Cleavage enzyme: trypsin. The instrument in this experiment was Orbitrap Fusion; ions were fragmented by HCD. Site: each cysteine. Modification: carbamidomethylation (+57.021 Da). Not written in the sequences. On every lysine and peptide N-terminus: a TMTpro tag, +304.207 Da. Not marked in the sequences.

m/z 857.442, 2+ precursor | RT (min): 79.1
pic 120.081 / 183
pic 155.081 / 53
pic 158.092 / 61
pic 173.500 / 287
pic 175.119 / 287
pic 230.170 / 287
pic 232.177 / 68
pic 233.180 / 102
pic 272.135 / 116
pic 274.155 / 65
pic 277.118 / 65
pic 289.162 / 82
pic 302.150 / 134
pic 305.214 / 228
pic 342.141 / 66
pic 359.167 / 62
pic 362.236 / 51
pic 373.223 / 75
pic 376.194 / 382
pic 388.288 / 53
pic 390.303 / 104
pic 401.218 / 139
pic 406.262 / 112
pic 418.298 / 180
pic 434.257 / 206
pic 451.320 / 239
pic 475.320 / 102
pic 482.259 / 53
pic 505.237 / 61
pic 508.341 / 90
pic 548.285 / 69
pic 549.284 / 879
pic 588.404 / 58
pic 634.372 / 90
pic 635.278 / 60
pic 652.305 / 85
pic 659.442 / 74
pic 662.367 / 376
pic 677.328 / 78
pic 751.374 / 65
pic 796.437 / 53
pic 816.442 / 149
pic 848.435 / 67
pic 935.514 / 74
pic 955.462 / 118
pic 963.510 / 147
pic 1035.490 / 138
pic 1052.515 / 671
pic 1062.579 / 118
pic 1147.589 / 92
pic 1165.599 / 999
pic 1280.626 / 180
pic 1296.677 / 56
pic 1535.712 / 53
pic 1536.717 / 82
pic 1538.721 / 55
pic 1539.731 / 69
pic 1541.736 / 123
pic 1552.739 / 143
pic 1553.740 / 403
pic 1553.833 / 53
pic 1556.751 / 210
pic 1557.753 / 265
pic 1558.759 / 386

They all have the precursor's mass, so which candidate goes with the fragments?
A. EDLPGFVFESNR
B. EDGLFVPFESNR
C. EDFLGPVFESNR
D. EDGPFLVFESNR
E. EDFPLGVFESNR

A, EDLPGFVFESNR.

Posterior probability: 0.99
Peak labels: 120.08 (imm. F), 155.08 (internal PG), 158.09 (y1-NH3), 175.12 (y1), 272.14 (y2-NH3), 277.12 (internal FE), 289.16 (y2), 302.15 (internal PGF), 305.21 (intact tag), 359.17 (y3-NH3), 376.19 (y3), 401.22 (internal PGFV), 406.26 (a1), 434.26 (b1), 505.24 (y4), 548.29 (internal PGFVF), 549.28 (b2), 634.37 (a3), 635.28 (y5-NH3), 652.31 (y5), 662.37 (b3), 677.33 (internal PGFVFE), 751.37 (y6), 816.44 (b5), 848.44 (precursor-H2O^2), 935.51 (a6), 955.46 (y8), 963.51 (b6), 1035.49 (y9-NH3), 1052.52 (y9), 1062.58 (b7), 1147.59 (y10-H2O), 1165.60 (y10), 1280.63 (y11)